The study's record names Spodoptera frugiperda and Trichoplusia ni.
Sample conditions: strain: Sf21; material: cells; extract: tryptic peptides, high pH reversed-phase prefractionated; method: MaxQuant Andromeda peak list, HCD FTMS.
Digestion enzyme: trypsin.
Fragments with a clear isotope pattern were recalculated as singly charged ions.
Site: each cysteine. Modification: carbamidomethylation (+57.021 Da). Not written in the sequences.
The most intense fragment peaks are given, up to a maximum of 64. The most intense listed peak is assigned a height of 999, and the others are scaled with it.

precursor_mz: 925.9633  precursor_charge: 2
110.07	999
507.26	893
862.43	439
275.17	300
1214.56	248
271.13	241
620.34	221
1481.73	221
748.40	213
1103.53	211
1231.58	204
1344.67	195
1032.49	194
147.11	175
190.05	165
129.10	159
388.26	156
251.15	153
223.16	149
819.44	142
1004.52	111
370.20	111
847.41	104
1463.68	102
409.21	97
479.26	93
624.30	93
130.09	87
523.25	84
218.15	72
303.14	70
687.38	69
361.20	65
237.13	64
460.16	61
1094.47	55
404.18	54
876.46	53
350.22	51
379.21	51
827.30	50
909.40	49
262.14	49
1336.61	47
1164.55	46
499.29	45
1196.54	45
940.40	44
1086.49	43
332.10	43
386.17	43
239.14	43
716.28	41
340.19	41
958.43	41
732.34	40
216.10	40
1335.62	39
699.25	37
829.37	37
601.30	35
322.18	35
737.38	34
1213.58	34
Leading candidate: [Formyl]-EIVHLQAGQCGNQIGAK (45%) / [Formyl]-EIVHIQAGQCGNQIGAK (45%)
Identified fragments for the leading candidate: 110.07: immonium H; 129.10: y1-H2O; 130.09: y1-NH3; 147.11: y1; 218.15: y2; 223.16: internal HL-CO; 237.13: internal VH; 251.15: internal HL; 271.13: b2; 275.17: y3; 332.10: internal CGN; 350.22: internal IVH; 370.20: b3; 379.21: internal HLQ; 388.26: y4; 460.16: internal QCGN; 479.26: a4; 499.29: y5-NH3; 507.26: b4; 620.34: b5; 687.38: y7; 732.34: b13++; 748.40: b6; 819.44: b7; 847.41: y8; 876.46: b8; 958.43: y9-NH3; 1004.52: b9; 1032.49: y10; 1086.49: y11-NH3; 1103.53: y11; 1164.55: b10; 1214.56: y12-NH3; 1231.58: y12; 1335.62: b12; 1336.61: b12 M+1; 1344.67: y13; 1463.68: b13; 1481.73: y14